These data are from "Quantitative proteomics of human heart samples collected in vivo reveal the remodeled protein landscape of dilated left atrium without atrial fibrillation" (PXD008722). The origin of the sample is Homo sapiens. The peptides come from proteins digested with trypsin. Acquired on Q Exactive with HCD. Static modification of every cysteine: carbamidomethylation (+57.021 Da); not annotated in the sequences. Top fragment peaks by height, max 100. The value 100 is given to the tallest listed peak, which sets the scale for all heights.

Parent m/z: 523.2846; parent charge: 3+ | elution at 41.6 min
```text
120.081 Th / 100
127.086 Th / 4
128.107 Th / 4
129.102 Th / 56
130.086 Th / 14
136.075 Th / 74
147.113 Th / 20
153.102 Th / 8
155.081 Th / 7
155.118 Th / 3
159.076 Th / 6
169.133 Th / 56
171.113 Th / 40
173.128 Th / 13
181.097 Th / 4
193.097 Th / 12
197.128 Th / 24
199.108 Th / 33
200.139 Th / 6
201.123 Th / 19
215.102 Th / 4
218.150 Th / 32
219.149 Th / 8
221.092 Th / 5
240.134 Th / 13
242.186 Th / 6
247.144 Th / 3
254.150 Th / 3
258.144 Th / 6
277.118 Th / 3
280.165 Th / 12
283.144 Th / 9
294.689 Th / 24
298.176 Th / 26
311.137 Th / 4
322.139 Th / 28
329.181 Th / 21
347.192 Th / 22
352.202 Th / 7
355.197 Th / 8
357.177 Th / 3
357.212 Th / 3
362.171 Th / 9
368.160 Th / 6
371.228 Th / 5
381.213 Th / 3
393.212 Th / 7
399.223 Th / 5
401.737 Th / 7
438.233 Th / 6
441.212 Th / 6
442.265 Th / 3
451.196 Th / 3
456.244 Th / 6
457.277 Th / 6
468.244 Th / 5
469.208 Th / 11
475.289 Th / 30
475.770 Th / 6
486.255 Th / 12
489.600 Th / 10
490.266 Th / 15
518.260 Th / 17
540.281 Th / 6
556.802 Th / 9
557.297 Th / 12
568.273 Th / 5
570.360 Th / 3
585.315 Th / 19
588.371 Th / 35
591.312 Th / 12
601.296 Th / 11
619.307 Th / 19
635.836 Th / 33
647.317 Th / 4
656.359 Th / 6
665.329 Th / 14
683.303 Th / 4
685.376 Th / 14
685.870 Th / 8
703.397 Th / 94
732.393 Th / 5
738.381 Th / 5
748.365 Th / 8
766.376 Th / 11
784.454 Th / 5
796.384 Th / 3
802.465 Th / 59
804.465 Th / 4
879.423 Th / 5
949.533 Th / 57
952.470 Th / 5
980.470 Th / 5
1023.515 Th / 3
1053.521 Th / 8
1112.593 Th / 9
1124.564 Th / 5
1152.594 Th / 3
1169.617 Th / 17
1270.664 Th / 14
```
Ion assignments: 120.081 [imm F], 129.102 [y1-H2O], 130.086 [y1-NH3], 136.075 [imm Y], 147.113 [y1], 159.076 [internal TG], 169.133 [internal PV-CO], 171.113 [a2], 181.097 [b2-H2O], 193.097 [internal GY-CO], 197.128 [internal PV], 199.108 [b2], 200.139 [y2-H2O], 201.123 [y2-NH3], 215.102 [internal VD], 218.150 [y2], 219.149 [internal FV-CO], 221.092 [internal GY], 240.134 [internal KE-H2O], 242.186 [internal LK], 247.144 [internal FV], 258.144 [internal KE], 280.165 [b3-H2O], 283.144 [internal YF-CO], 294.689 [y5(2+)], 298.176 [b3], 311.137 [internal YF], 322.139 [internal TGY], 329.181 [y3-H2O], 347.192 [y3], 352.202 [y6(2+)], 355.197 [internal PVTG], 357.212 [internal DLK], 362.171 [internal FVD], 368.160 [internal GYF], 371.228 [a4], 381.213 [b4-H2O], 399.223 [b4], 401.737 [y7(2+)], 438.233 [b5-H2O], 442.265 [internal LKEA], 456.244 [b5], 457.277 [y4-H2O], 469.208 [internal TGYF], 475.289 [y4], 486.255 [internal DLKE], 489.600 [y13(3+)], 518.260 [internal PVTGY], 556.802 [y9(2+)], 570.360 [y5-H2O], 585.315 [y10(2+)], 588.371 [y5], 591.312 [a6], 601.296 [b6-H2O], 619.307 [b6], 635.836 [y11(2+)], 665.329 [internal PVTGYF], 685.376 [y12(2+)], 703.397 [y6], 738.381 [a7], 748.365 [b7-H2O], 766.376 [b7], 784.454 [y7-H2O], 802.465 [y7], 949.533 [y8], 952.470 [a9], 980.470 [b9], 1112.593 [y9], 1152.594 [y10-NH3], 1169.617 [y10], 1270.664 [y11]
Possible sequences:
- TPVTGYFVDLKEAK - 95%
Modifications: none; Mass error: +1.7 ppm; Cleavages seen: 13 of 13; Protein match: Myomesin-1 (MYOM1, P52179); Position in protein: 1068-1081; Organism: Homo sapiens; Residues the ladder does not order: none